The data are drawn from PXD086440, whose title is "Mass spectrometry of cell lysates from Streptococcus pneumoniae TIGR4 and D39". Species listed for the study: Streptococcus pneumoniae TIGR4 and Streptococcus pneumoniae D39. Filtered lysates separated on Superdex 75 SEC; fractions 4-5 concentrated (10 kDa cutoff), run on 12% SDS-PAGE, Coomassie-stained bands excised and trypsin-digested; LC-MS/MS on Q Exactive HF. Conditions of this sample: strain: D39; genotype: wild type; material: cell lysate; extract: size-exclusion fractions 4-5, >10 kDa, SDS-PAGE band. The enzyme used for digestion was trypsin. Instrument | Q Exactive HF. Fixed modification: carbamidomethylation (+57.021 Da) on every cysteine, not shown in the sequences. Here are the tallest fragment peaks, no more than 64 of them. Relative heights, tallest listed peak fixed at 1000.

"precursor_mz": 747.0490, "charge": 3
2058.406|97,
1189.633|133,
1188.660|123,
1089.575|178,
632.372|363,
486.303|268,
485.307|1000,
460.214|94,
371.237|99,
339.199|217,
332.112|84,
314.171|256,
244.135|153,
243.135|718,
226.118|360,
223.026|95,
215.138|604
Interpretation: LEAMTDDKFVTENIFPQIK 90%
Formula: C101H159N23O32S
Calculated mass: 2238.1242 Da
Precursor mass error: +0.4 ppm
Intensity explained: 74%
Bond coverage: 6 of 18
From protein: Glutamate--tRNA ligase (gltX, Q04IA3)
Protein positions: 413-431
Species: Streptococcus pneumoniae
Labelled peaks:
215.138 a2
226.118 internal PQ
243.135 b2
314.171 b3
485.307 y4
632.372 y5
1089.575 y9
1188.660 y10